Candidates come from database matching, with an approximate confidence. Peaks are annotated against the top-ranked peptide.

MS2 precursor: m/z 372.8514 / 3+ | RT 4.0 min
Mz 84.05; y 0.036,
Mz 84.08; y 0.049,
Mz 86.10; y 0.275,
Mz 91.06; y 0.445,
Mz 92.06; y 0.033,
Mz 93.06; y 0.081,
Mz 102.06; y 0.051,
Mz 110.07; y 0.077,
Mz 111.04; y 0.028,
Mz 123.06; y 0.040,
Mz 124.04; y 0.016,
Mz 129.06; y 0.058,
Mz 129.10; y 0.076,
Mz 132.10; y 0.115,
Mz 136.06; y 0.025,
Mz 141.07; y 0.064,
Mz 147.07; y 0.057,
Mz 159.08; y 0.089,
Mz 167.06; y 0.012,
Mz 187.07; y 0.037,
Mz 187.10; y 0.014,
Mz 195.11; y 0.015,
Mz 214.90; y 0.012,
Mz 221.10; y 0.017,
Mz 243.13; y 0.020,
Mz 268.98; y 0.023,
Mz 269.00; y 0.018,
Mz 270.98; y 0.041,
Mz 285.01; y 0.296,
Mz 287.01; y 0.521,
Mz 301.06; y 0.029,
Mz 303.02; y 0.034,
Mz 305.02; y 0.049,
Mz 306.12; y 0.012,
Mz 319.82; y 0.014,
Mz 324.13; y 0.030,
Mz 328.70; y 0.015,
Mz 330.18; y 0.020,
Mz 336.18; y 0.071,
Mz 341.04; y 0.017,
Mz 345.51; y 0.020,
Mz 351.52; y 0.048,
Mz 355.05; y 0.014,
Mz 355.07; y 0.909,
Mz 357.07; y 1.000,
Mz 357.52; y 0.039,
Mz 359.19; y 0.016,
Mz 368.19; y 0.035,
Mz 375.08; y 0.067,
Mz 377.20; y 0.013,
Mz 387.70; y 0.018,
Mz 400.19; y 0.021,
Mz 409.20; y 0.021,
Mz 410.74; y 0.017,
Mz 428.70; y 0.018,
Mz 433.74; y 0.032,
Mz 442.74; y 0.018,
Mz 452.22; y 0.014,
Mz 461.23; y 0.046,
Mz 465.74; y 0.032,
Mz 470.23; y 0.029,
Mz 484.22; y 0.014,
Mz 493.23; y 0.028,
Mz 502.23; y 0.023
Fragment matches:
132.10 → y1
465.74 → y7²⁺
187.07 → b2
324.13 → b3
428.70 → b7²⁺
493.23 → b8²⁺
243.13 → y2-H2O
433.74 → y7-CH4SO²⁺
306.12 → b3-H2O
484.22 → b8-H2O²⁺
159.08 → a2
351.52 → prec-CH4SO³⁺
84.05 → Imm-E-H2O
84.08 → Imm-K-NH3
86.10 → Imm-L/I
102.06 → Imm-E
110.07 → Imm-H
Sequence: GEHM[+15.9949]KKEEL (confidence 90%)
Precursor mass error: +3.8 ppm | Intensity explained: 18% | Cleavages seen: 4 of 8 | Organism: Homo sapiens | Measured neutral mass: 1115.532 Da

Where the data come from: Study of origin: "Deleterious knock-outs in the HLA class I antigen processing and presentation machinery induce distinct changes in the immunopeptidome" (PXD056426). Sample from Homo sapiens. Sample details: strain: HAP1; material: cultured cells; extract: HLA class I immunopeptides (W6/32 immunoprecipitation). No protease digestion was performed before the peptides were measured. Peptides were fragmented with HCD and the spectra were recorded on Q Exactive HF.